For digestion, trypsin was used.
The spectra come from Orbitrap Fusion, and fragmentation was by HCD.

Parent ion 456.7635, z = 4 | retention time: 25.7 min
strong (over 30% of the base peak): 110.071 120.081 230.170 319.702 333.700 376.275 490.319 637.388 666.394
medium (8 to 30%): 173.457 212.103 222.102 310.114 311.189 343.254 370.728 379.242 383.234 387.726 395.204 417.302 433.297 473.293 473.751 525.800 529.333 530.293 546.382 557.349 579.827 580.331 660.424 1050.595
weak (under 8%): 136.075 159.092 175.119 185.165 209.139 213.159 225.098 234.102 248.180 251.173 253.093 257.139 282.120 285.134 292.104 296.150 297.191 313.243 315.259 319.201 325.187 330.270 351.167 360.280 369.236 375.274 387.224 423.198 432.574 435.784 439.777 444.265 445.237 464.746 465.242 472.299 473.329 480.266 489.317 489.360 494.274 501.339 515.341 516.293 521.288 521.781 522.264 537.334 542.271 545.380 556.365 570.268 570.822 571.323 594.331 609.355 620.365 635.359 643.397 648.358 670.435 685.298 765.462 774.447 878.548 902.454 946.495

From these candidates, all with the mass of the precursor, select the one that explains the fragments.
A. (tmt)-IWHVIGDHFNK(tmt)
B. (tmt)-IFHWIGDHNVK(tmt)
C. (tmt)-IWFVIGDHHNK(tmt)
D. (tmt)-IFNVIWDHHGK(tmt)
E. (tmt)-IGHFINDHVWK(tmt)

A fits best. How many b and y ions does each candidate match? 24 for A, 3 for B, 6 for C, 4 for D and 4 for E.

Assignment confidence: high, 99%
Interpreted peaks:
mz,ion
110.071,immonium H
120.081,immonium F
159.092,immonium W
185.165,internal VI-CO
213.159,internal VI
225.098,internal DH-CO
230.170,cleaved tag
253.093,internal DH
257.139,internal HF-CO
285.134,internal HF
310.114,internal GDH
315.259,a1
319.201,y3(2+)
333.700,b3(2+)
343.254,b1
376.275,y1
383.234,b4(2+)
387.726,y4(2+)
423.198,internal IGDH
432.574,y9(3+)
439.777,b5(2+)
445.237,y5(2+)
464.746,y6-H2O(2+)
465.242,y6-NH3(2+)
473.293,y2-NH3
473.751,y6(2+)
490.319,y2
501.339,a2
521.288,y7-H2O(2+)
521.781,y7-NH3(2+)
525.800,b7(2+)
529.333,b2
530.293,y7(2+)
570.822,y8-H2O(2+)
579.827,y8(2+)
580.331,y8(2+) iso1
594.331,b8(2+)
620.365,y3-NH3
637.388,y3
648.358,y9(2+)
666.394,b3
765.462,b4
774.447,y4
878.548,b5
946.495,y6
1050.595,b7